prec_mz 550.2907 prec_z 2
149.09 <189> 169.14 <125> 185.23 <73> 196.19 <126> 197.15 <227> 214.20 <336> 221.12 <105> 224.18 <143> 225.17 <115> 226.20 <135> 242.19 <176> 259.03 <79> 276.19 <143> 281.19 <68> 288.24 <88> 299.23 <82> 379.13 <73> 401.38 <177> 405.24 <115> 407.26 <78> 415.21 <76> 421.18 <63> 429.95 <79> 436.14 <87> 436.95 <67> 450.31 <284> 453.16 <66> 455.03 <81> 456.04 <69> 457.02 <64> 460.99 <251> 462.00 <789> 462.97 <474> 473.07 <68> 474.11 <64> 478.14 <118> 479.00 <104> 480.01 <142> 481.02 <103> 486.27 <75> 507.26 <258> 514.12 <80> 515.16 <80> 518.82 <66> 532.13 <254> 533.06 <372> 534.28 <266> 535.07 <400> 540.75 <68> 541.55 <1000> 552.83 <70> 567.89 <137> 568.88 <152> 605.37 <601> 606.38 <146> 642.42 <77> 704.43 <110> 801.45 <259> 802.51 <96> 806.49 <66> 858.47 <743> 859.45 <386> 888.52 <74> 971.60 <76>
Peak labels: y2 +TR 276.19 | y3 +E 405.24 | y4 +E 534.28 | y5 +A 605.37 | y6 +V 704.43 | y7 +P 801.45 | y7++ 401.38 | y8 +G 858.47 | y8++ 429.95 | y9 +L 971.60 | y9++ 486.27 | b2 +QL 242.19 | b3 +G 299.23 | b2-H2O 224.18 | b3-H2O 281.19 | b4-NH3 379.13 | b8-H2O 806.49 | a2 214.20 | prec-H2O++ 541.55 | y5 iso1 606.38 | y7 iso1 802.51 | y8 iso1 859.45
Peptide candidates:
#1 QLGPVAEETR	0.99
Mods: none
Molecular formula: C46H78N14O17
Precursor mass error: -0.1 ppm
Bond coverage: 8 of 9
Order not shown by the fragments: T9-R10

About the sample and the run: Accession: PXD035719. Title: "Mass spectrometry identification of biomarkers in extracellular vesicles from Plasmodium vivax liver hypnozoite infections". Sample conditions: material: plasma extracellular vesicles. Peptides were produced with trypsin as the protease. Precursors were fragmented using HCD; instrument: Orbitrap Fusion Lumos. Fragment masses are of low resolution, good to about 0.5 m/z.